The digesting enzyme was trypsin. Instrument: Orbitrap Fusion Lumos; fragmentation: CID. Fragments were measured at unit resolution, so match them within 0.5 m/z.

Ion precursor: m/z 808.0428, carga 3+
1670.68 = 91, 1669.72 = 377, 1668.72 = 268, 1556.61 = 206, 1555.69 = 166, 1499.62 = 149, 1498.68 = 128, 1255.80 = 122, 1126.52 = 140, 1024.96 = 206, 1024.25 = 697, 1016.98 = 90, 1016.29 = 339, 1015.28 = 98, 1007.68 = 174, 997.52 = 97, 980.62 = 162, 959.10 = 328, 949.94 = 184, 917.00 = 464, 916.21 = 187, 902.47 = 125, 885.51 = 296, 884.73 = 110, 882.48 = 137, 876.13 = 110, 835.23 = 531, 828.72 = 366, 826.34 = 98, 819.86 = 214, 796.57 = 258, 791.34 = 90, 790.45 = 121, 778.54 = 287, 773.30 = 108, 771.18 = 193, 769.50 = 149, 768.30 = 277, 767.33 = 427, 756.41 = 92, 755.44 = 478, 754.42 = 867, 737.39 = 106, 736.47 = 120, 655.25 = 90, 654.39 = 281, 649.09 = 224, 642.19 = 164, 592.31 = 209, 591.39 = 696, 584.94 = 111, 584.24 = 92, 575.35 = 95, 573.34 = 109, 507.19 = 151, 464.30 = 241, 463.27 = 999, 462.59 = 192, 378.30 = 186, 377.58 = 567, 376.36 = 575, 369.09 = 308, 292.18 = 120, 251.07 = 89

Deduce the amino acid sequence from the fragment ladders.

The precursor's neutral mass is 2421.107 Da, given m/z 808.0428 and charge 3+.

The y-ion series, read from the C-terminus, with a start of 19.018 (water plus a proton):
y1 376.36: +357.34 = K(+229.16)
y2 463.27: +86.91 = S
y3 591.39: +128.12 = Q
y4 754.42: +163.03 = Y
Final y -> MH+: 1667.69 = residues not identified by this step

From a start of one proton (1.007), the b ions read from the N-terminal end:
b ion 507.19: +506.18 = residues not identified by this step
b ion 654.39: +147.20 = F
b ion 767.33: +112.94 = L/I
b ion 882.48: +115.15 = D
b ion 997.52: +115.04 = D
b ion 1126.52: +129.00 = E
b ion 1498.68: +372.16 = perhaps W + W
b ion 1555.69: +57.01 = G
b ion 1668.72: +113.03 = L/I

The steps fix (506.18 Da)FLDDE(372.16 Da)GLYQSK(tmt), where a mass stands for residues that they leave open. Any L could be I.

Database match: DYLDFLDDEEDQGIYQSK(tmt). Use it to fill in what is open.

- DYLD: calculated 506.201, observed 506.18
- EDQ: calculated 372.128, observed 372.16
Whole peptide: calculated 2421.106 Da, measured 2421.107.

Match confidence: 0.99
Peak labels: 463.27 y2; 754.42 y4; 1024.25 b17²⁺; 591.39 y3; 376.36 y1; 835.23 b14²⁺; 755.44 y4 M+1; 767.33 b6; 828.72 y12²⁺; 1016.29 y15²⁺; 778.54 b13²⁺; 654.39 b5; 768.30 b6 M+1; 1668.72 b14; 464.30 y2 M+1; 649.09 y9²⁺; 592.31 y3 M+1; 771.18 y11²⁺; 1555.69 b13; 980.62 b16²⁺; 507.19 b4; 1499.62 b12 M+1; 1126.52 b9; 882.48 b7; 1498.68 b12; 736.47 y4-H2O; 876.13 y13-H2O²⁺; 573.34 y3-H2O; 997.52 b8; 584.24 y8²⁺; 655.25 b5 M+1; 251.07 a2